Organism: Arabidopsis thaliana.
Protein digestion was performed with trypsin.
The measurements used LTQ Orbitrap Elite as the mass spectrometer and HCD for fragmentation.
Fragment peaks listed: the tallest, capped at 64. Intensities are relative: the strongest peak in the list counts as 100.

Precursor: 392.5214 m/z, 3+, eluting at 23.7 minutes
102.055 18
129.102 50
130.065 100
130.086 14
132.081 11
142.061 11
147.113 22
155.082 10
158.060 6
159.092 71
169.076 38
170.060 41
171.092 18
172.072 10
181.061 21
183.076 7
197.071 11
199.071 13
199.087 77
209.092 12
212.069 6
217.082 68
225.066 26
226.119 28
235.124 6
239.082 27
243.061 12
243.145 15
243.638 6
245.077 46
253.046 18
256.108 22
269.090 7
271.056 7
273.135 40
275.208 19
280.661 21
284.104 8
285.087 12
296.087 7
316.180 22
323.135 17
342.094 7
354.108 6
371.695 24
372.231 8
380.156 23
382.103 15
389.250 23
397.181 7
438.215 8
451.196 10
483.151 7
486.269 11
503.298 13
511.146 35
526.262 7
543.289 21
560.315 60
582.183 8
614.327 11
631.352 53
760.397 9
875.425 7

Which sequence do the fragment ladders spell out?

Precursor m/z 392.5214 at 3+ works out to 1174.542 Da neutral mass.

y ladder, starting at 19.018 for water plus a proton, read from the C-terminus:
y1 147.113: +128.095 = K
y2 275.208: +128.095 = K
y3 389.250: +114.042 = N
y4 503.298: +114.048 = N
y5 560.315: +57.017 = G
y6 631.352: +71.037 = A
y7 760.397: +129.045 = E
y8 875.425: +115.028 = D
Subtract the last y ion from the whole peptide (MH+): 300.12 = a gap that may be H + Y, or N + W (this step gives no order)

From these steps alone: [300.12]DEAGNNKK.

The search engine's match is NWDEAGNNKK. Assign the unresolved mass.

- NW: calculated 300.122, observed 300.12
Calculated mass 1174.537 Da; observed 1174.542 Da.

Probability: 0.90
Annotation: 147.113 = y1 | 275.208 = y2 | 389.250 = y3 | 503.298 = y4 | 560.315 = y5 | 280.661 = y5++ | 631.352 = y6 | 316.180 = y6++ | 760.397 = y7 | 875.425 = y8 | 438.215 = y8++ | 129.102 = y1-H2O | 130.086 = y1-NH3 | 486.269 = y4-NH3 | 243.638 = y4-NH3++ | 543.289 = y5-NH3 | 614.327 = y6-NH3 | 371.695 = y7-H2O++ | 284.104 = b2-NH3 | 273.135 = a2 | 102.055 = immonium E | 159.092 = immonium W